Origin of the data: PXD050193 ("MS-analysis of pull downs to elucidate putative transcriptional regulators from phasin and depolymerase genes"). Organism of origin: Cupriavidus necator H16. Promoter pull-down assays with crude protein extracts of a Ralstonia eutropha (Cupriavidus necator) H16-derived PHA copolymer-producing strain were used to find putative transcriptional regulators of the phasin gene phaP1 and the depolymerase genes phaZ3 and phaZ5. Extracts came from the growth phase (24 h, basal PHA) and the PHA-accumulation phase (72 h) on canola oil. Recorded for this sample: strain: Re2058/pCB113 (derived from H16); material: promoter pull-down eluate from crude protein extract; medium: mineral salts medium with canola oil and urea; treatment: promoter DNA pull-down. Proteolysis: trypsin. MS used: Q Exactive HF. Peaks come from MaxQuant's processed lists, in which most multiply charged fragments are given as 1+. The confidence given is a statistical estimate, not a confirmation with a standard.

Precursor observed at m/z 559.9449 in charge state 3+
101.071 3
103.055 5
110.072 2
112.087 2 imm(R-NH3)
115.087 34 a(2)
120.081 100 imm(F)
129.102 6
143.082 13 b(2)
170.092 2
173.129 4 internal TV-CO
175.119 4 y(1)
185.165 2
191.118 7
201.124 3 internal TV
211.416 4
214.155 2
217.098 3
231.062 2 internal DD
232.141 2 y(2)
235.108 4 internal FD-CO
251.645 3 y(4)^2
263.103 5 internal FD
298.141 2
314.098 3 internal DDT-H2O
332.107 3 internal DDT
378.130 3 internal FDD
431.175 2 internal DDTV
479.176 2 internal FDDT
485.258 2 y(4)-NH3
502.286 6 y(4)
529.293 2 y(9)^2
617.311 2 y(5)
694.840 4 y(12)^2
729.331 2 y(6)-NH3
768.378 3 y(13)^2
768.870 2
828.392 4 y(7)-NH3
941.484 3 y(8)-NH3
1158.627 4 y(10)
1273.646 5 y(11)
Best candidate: AAFDDTVLVEDNRGR [0.99]
Formula: C70H112N22O26 | Calculated monoisotopic mass: 1676.8118 Da | Precursor mass error: +0.6 ppm | From protein: UvrABC system protein A (uvrA2, Q0K0W6) | Protein's organism: Cupriavidus necator | Observed mass: 1676.813 Da | Stretches of unproven order: V7-E10, N12-R13